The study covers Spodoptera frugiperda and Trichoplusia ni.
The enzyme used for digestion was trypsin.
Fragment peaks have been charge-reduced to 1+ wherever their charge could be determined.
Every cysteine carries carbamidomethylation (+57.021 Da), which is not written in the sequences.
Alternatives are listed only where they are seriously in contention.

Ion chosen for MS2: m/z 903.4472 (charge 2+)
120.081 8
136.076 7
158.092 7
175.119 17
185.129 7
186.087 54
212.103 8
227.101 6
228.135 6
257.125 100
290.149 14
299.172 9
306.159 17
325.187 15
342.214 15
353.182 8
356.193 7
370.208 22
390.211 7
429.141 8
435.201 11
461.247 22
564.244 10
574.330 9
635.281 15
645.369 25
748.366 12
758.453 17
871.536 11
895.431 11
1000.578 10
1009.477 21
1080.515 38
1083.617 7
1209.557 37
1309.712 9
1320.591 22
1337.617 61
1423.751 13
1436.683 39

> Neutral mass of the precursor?
1804.880 Da, calculated as (m/z − 1.00728) × 2.

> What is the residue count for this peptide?
Residues: 16.

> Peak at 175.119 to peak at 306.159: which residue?
The step is 131.040; methionine (M) has residue mass 131.040 and matches it.

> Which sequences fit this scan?
ANALVQEANFLAEEMR (prob. 99%)

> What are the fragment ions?
y1 (175.119) | y2 (306.159) | y3 (435.201) | y4 (564.244) | y5 (635.281) | y6 (748.366) | y7 (895.431) | y8 (1009.477) | y9 (1080.515) | y10 (1209.557) | y11 (1337.617) | y12 (1436.683) | b2 (186.087) | b3 (257.125) | b4 (370.208) | y11-NH3 (1320.591) | b4-NH3 (353.182) | a2 (158.092) | a4 (342.214) | int. AL (185.129) | int. VQ (228.135) | int. NAL (299.172) | Imm-F (120.081)

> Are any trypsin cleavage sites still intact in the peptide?
The peptide contains none.

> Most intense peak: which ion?
The ion observed at m/z 257.125 is b3. It represents the first 3 residues (ANA), charge 1+.

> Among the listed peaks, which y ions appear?
y1, y2, y3, y4, y5, y6, y7, y8, y9, y10, y11 and y12.